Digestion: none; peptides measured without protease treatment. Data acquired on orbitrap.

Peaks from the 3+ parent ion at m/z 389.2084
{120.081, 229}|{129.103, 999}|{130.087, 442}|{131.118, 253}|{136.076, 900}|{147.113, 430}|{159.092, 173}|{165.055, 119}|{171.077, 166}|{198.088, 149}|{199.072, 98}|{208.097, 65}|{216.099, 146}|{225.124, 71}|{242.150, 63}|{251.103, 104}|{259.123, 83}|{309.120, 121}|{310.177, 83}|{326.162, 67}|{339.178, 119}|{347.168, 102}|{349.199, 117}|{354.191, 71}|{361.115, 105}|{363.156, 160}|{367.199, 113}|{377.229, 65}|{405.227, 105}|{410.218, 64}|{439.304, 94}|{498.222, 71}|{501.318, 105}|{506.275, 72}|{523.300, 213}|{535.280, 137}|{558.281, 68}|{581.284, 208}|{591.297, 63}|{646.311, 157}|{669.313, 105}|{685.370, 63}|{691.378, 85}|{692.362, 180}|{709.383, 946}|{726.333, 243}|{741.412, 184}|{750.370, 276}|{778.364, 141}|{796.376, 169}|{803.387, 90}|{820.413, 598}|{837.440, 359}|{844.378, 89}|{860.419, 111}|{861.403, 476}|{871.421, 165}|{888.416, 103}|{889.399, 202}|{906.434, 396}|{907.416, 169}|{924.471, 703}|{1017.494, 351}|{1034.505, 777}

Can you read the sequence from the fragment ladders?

The precursor appears at m/z 389.2084 with charge 3+; its neutral mass is 1164.603 Da.

Beginning at water plus a proton (19.018), read the y ions from the C-terminus:
y1 147.113: +128.095 = K
y2 310.177: +163.064 = Y
y3 367.199: +57.022 = G
y4 523.300: +156.101 = R
y5 709.383: +186.083 = W
y6 837.440: +128.057 = Q
y7 924.471: +87.031 = S
The last y ion falls 241.14 short of MH+, which corresponds to a gap that fits L/I + Q (order open)

Putting the steps together: {241.14}SQWRGYK. This is not a full sequence.

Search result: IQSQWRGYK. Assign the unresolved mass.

IQ weighs 241.143, for the gap of 241.14.
Peptide mass: 1164.604 Da (calculated).

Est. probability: 0.99
Assignments: y1 at 147.11, y2 at 310.18, y3 at 367.20, y4 at 523.30, y5 at 709.38, y6 at 837.44, y7 at 924.47, b2 at 242.15, y1-18 at 129.10, y1-17 at 130.09, y4-17 at 506.28, y6-17 at 820.41, b2-17 at 225.12, internal-QS-18 at 198.09, internal-QS at 216.10, internal-SQWR at 558.28, immonium Y at 136.08, immonium W at 159.09